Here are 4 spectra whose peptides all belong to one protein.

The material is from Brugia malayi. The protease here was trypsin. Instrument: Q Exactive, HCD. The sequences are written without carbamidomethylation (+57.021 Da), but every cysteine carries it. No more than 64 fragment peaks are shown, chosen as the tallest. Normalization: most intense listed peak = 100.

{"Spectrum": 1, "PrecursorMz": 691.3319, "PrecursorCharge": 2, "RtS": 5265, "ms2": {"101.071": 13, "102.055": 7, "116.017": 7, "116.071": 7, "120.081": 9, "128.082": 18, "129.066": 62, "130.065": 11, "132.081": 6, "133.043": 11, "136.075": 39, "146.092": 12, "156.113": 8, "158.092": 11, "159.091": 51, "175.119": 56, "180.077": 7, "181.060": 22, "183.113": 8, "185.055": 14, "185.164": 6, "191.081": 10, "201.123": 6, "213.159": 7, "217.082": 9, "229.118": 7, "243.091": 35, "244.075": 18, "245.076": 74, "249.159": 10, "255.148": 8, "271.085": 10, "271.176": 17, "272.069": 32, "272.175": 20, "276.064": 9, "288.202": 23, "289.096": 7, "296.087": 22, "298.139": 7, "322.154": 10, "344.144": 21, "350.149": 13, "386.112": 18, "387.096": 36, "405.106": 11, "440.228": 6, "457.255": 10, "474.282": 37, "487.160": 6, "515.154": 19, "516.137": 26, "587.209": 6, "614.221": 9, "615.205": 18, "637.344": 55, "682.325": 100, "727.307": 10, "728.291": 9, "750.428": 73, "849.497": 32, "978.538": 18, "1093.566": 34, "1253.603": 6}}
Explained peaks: y(1) +R (175.119), y(2) +I (288.202), y(3) +W (474.282), y(4) +Y (637.344), y(5) +L (750.428), y(6) +V (849.497), y(7) +E (978.538), y(8) +D (1093.566), y(9) +C (1253.603), b(2) +QC (289.096), y(1)-NH3 (158.092), y(2)-NH3 (271.176), y(3)-NH3 (457.255), b(2)-H2O (271.085), b(2)-NH3 (272.069), b(3)-H2O (386.112), b(3)-NH3 (387.096), b(4)-H2O (515.154), b(4)-NH3 (516.137), b(5)-H2O (614.221), b(5)-NH3 (615.205), b(6)-H2O (727.307), b(6)-NH3 (728.291), a(1) (101.071), parent-H2O++ (682.325), internal-VL-CO (185.164), internal-EV-CO (201.123), internal-VL (213.159), internal-DE-CO (217.082), internal-EV (229.118), internal-DE (245.076), internal-CD (276.064), internal-YW-CO (322.154), internal-DEV (344.144), internal-YW (350.149), internal-CDE (405.106), imm(E) (102.055), imm(C(cam)) (133.043), imm(Y) (136.075), imm(W) (159.091)
Possible sequences:
* QCDEVLYWIR: 99%

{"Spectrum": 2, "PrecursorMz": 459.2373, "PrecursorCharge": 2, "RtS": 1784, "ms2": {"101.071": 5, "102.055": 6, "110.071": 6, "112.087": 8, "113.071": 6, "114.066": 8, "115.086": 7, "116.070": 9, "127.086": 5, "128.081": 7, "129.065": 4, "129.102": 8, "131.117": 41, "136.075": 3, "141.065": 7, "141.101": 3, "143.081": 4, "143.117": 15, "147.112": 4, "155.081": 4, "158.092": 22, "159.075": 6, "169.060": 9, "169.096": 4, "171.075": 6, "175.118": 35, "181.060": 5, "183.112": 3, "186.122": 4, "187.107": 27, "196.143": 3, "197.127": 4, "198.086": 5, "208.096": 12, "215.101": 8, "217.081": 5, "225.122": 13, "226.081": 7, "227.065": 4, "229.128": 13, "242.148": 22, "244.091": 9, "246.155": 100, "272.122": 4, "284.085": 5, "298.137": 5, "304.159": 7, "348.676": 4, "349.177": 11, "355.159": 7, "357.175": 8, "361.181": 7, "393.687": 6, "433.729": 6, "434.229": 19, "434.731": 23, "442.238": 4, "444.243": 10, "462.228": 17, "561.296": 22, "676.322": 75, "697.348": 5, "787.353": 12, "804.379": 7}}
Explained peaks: y(1) +R (175.118), y(2) +A (246.155), y(3) +D (361.181), y(4) +T (462.228), y(5) +V (561.296), y(6) +D (676.322), y(7) +Q (804.379), b(2) +LQ (242.148), b(3) +D (357.175), y(1)-NH3 (158.092), y(2)-NH3 (229.128), y(7)-NH3 (787.353), y(7)-H2O++ (393.687), b(2)-NH3 (225.122), internal-DV-CO (187.107), internal-DV (215.101), internal-TD (217.081), internal-QD (244.091), imm(Q) (101.071), imm(R-NH3) (112.087)
Possible sequences:
* LQDVTDAR: 99%

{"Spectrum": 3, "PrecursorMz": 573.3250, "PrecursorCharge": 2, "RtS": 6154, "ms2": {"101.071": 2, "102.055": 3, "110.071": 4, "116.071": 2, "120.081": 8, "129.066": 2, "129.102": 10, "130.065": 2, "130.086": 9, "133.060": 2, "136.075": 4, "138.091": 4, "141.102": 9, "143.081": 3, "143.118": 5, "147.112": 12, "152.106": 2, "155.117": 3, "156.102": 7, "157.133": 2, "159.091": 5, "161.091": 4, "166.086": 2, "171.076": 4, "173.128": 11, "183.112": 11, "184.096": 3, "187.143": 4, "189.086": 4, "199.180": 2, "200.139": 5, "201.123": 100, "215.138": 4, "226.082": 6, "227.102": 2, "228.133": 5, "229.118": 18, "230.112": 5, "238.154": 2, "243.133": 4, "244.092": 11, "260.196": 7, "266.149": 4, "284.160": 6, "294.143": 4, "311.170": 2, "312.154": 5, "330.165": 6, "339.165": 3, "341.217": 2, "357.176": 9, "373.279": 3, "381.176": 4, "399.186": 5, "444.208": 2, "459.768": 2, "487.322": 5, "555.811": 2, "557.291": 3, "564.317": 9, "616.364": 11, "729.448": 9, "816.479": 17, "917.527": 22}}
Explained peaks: y(1) +K (147.112), y(2) +L (260.196), y(3) +L (373.279), y(4) +N (487.322), y(5) +E (616.364), y(6) +I (729.448), y(7) +S (816.479), y(8) +T (917.527), b(2) +DL (229.118), b(3) +T (330.165), y(1)-H2O (129.102), y(1)-NH3 (130.086), b(3)-H2O (312.154), b(4)-H2O (399.186), a(2) (201.123), parent-H2O++ (564.317), internal-TS-CO (161.091), internal-TS-H2O (171.076), internal-LT-CO (187.143), internal-TS (189.086), internal-NL-CO (200.139), internal-LT (215.138), internal-EN-H2O (226.082), internal-NL (228.133), internal-IE (243.133), internal-EN (244.092), internal-IEN-H2O (339.165), internal-NLL (341.217), internal-IEN (357.176), internal-SIEN (444.208), imm(E) (102.055)
Possible sequences:
* DLTSIENLLK: 99%

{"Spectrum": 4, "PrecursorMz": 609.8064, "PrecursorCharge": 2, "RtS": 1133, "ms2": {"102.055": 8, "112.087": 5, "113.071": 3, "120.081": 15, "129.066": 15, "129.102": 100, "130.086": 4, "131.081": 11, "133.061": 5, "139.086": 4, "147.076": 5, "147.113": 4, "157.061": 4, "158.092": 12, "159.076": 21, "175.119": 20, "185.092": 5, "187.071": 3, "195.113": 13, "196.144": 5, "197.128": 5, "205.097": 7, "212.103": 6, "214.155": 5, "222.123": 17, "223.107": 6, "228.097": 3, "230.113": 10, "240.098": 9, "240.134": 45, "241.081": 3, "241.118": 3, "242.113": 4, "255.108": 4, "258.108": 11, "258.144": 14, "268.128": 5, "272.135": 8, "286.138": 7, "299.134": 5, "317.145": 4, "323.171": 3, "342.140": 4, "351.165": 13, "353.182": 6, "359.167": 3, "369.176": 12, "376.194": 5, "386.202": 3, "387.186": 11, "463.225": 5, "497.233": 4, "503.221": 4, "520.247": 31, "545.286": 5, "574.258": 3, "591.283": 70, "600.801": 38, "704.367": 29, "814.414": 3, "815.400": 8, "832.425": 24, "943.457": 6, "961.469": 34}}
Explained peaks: y(1) +R (175.119), y(3) +SN (376.194), y(4) +S (463.225), y(5) +G (520.247), y(6) +A (591.283), y(7) +I (704.367), y(8) +Q (832.425), y(9) +E (961.469), y(10)++ +K (545.286), b(2) +EK (258.144), b(3) +E (387.186), y(1)-NH3 (158.092), y(2)-NH3 (272.135), y(3)-NH3 (359.167), y(5)-NH3 (503.221), y(6)-NH3 (574.258), y(8)-H2O (814.414), y(8)-NH3 (815.400), y(9)-H2O (943.457), b(2)-H2O (240.134), b(2)-NH3 (241.118), b(3)-H2O (369.176), b(4)-H2O (497.233), a(1) (102.055), parent-H2O++ (600.801), internal-AG (129.066), internal-EQ-CO (230.113), internal-EQ-H2O (240.098), internal-EQ (258.108), internal-KEQ (386.202), imm(R-NH3) (112.087)
Possible sequences:
* EKEQIAGSSNR: 99%

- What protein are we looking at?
  BMA-SPC-1 (Bma-spc-1, A0A0H5S2L4).